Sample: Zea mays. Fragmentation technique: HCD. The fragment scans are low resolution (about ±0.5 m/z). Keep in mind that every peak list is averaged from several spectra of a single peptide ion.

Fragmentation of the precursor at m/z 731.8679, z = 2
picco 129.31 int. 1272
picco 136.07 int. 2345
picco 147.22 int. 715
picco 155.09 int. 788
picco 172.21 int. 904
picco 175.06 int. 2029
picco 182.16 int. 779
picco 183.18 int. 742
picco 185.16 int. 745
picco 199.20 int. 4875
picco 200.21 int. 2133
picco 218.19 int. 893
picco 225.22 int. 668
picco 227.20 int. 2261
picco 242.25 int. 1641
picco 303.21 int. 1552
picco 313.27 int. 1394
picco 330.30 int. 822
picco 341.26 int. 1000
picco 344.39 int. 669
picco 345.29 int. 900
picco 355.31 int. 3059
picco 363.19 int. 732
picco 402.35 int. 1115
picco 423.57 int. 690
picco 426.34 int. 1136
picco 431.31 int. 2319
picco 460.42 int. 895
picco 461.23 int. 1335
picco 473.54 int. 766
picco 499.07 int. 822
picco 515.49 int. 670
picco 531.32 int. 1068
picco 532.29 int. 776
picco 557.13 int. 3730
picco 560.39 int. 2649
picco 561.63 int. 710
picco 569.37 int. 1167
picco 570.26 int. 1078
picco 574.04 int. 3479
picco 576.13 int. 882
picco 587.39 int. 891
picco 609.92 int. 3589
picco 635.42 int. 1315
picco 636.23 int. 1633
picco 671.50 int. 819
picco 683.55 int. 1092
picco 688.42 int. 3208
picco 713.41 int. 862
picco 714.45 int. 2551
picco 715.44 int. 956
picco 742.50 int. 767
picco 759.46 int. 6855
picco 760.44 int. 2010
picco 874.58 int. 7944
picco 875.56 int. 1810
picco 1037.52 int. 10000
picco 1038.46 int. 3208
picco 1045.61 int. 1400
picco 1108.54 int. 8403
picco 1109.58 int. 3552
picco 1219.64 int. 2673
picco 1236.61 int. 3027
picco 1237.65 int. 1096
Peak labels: 175.06 y1, 303.21 y2, 431.31 y3, 560.39 y4, 688.42 y5, 759.46 y6, 874.58 y7, 1037.52 y8, 1108.54 y9, 1236.61 y10, 227.20 b2, 355.31 b3, 426.34 b4, 742.50 y6-NH3, 1219.64 y10-NH3, 199.20 a2, 136.07 imm(Y), 760.44 y6 iso1, 875.56 y7 iso1, 1038.46 y8 iso1, 1109.58 y9 iso1, 1237.65 y10 iso1
First choice: ILQAYDAQEQQR
Confidence in the match: 99%
Runners-up: none found
Mods: none; Elemental formula: C62H99N19O22; Intensity explained: 60%; Residues the ladder does not order: none